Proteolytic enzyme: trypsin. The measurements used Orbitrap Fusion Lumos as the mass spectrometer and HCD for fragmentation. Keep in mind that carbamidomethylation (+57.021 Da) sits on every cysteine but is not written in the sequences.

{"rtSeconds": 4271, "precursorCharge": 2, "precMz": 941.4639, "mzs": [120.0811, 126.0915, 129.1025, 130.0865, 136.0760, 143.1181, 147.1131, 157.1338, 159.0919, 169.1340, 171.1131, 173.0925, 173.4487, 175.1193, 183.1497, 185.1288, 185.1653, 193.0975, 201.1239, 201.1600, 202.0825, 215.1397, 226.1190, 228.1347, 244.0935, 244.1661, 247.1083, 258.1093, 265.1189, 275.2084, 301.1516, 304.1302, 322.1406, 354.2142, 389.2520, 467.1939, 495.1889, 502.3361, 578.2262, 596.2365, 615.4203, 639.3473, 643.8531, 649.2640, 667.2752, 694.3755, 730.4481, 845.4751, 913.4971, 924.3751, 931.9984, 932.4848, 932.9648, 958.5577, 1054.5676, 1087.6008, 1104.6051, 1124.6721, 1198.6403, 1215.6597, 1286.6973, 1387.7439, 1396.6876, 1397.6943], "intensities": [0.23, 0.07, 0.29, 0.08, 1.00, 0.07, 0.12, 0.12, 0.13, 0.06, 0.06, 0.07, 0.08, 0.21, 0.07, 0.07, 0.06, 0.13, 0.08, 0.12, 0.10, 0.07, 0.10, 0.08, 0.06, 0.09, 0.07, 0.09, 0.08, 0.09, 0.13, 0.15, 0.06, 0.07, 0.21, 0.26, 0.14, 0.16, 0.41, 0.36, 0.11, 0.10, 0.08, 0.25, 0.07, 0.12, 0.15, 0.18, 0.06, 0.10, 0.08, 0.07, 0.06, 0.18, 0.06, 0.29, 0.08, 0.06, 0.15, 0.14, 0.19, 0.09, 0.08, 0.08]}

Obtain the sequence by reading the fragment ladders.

The neutral mass calculated from the precursor m/z 941.4639 and charge 2+ is 1880.913 Da.

We read the y series from the C-terminus, starting from water plus a proton (19.018):
y1 147.1131: +128.0953 = K
y2 275.2084: +128.0953 = K
y3 389.2520: +114.0436 = N
y4 502.3361: +113.0841 = L/I
y5 615.4203: +113.0842 = L/I
y6 730.4481: +115.0278 = D
y7 845.4751: +115.0270 = D
y8 958.5577: +113.0826 = L/I
y9 1087.6008: +129.0431 = E
y10 1215.6597: +128.0589 = Q
y11 1286.6973: +71.0376 = A
y12 1387.7439: +101.0466 = T
Beyond the last y ion, up to the whole peptide (MH+): 494.18 = residues left unassigned

Take a proton (1.007) as the start and read the b series from the N-terminus:
b(n) 495.1889: +494.1816 = residues left unassigned
b(n) 596.2365: +101.0476 = T
b(n) 667.2752: +71.0387 = A
b(n) 924.3751: +257.0999 = a gap consistent with A + W, or C(+57.02) + P, or E + Q

Combined: <494.1816>TAQELDDLLNKK. These steps give only the mass of each gap. I and L are not distinguished.

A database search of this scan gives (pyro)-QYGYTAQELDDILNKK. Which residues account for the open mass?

494.1816: (pyro)-QYGY, 494.180 by calculation
Whole peptide: calculated 1880.916 Da, measured 1880.913.

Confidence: 99%
Peak identities:
ion	m/z
y1-H2O	129.1025
y1-NH3	130.0865
Y immonium	136.0760
y1	147.1131
int(TA)	173.0925
int(LN)	228.1347
a2	247.1083
int(QE)	258.1093
int(YT)	265.1189
y2	275.2084
int(TAQ)	301.1516
a3	304.1302
int(GYT)	322.1406
y3	389.2520
a4	467.1939
b4	495.1889
y4	502.3361
b5-H2O	578.2262
b5	596.2365
y5	615.4203
y11 2+	643.8531
b6-H2O	649.2640
b6	667.2752
y12 2+	694.3755
y6	730.4481
y7	845.4751
b8	924.3751
y8	958.5577
y9	1087.6008
y10-NH3	1198.6403
y10	1215.6597
y11	1286.6973
y12	1387.7439